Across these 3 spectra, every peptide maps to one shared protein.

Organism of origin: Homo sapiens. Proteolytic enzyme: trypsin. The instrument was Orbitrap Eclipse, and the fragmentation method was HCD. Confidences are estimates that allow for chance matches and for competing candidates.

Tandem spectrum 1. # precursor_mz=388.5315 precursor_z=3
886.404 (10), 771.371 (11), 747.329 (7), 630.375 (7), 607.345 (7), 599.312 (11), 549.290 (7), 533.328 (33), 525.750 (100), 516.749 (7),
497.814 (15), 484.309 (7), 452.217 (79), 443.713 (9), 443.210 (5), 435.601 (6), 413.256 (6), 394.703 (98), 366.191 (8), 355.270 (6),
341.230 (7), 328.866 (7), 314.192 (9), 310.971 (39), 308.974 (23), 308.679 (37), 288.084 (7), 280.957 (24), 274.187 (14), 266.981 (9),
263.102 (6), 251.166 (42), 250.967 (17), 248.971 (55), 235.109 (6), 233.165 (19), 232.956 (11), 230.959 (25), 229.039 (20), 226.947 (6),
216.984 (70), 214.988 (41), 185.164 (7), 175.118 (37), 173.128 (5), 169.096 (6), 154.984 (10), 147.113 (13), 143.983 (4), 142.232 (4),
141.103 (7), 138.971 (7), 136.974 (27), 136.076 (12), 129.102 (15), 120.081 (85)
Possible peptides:
1. IFDGDDAVRR (confident)
Peaks accounted for: 120.081: immonium F; 175.118: y1; 233.165: a2; 235.109: internal FD-CO; 251.166: y4++; 263.102: internal FD; 288.084: internal DGD; 308.679: y5++; 314.192: y2-NH3; 366.191: y6++; 394.703: y7++; 413.256: y3-NH3; 443.210: y8-H2O++; 452.217: y8++; 516.749: y9-H2O++; 525.750: y9++; 771.371: y7-NH3; 886.404: y8-NH3

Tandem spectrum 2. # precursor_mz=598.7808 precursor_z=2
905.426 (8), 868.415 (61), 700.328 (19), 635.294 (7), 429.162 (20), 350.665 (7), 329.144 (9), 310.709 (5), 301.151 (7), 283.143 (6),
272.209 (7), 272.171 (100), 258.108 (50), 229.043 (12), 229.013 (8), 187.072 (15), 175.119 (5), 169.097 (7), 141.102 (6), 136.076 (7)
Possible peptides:
1. ADAAPAPESDPR (confident)
Peaks accounted for: 141.102: internal AP-CO; 169.097: internal AP; 175.119: y1; 187.072: b2; 258.108: b3; 272.171: y2; 301.151: a4; 329.144: b4; 350.665: y6++; 429.162: internal PESD; 700.328: y6; 868.415: y8

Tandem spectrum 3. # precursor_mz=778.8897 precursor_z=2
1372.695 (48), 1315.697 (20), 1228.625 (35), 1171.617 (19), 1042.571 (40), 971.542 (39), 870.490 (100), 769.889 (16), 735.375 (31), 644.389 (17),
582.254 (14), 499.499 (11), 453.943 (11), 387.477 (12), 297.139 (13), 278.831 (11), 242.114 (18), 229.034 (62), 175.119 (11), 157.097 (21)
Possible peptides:
1. SPGSGEATPEAWVIR (confident)
Peaks accounted for: 157.097: a2; 175.119: y1; 242.114: b3; 644.389: y5; 735.375: y14++; 769.889: p-H2O++; 870.490: y7; 971.542: y8; 1042.571: y9; 1171.617: y10; 1228.625: y11; 1372.695: y13

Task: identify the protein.
Diacylglycerol kinase theta (DGKQ, P52824).

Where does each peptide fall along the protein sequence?
IFDGDDAVRR (302-311), SPGSGEATPEAWVIR (376-390), ADAAPAPESDPR (931-942).

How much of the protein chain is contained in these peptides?
Coverage by residue: 37 of 942 (4%).